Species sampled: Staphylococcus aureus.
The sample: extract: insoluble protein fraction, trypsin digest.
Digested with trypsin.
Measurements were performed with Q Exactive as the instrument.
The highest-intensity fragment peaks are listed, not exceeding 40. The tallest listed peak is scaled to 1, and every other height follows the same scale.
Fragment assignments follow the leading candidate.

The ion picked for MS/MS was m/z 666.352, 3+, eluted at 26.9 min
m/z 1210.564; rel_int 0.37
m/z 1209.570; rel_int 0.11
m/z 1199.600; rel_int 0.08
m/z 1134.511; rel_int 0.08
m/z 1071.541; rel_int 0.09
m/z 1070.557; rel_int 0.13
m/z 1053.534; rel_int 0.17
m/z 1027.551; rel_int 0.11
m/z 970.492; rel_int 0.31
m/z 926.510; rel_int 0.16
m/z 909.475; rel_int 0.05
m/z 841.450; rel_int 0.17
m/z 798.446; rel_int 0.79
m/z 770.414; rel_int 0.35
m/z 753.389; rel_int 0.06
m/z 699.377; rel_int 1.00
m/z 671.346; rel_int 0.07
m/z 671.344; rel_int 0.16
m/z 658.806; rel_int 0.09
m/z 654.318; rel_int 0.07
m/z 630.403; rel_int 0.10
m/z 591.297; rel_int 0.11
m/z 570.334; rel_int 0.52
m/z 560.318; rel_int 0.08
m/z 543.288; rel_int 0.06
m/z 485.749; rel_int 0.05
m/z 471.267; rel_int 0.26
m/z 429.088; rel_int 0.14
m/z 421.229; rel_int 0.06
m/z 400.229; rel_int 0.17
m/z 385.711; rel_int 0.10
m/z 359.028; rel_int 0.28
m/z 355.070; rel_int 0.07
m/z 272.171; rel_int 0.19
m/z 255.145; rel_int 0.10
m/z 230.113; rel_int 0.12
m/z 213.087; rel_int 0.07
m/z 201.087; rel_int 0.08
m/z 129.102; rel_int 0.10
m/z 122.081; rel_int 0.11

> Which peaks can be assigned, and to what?
272.171 y2 +PR, 400.229 y3 +Q, 471.267 y4 +A, 570.334 y5 +V, 699.377 y6 +E, 798.446 y7 +V, 926.510 y8 +Q, 1027.551 y9 +T, 543.288 b5, 671.346 b6 +Q, 770.414 b7 +V, 385.711 b7++, 841.450 b8 +A, 421.229 b8++, 970.492 b9 +E, 485.749 b9++, 1071.541 b10 +T, 1199.600 b11 +Q, 255.145 y2-NH3, 909.475 y8-NH3, 654.318 b6-NH3, 753.389 b7-NH3, 1053.534 b10-H2O, 591.297 b11-H2O++, 201.087 internal AE, 230.113 internal TQ

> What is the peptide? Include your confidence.
KATQNQVAETQVEVAQPR (firm, 99%)

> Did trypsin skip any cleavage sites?
1, namely after K1.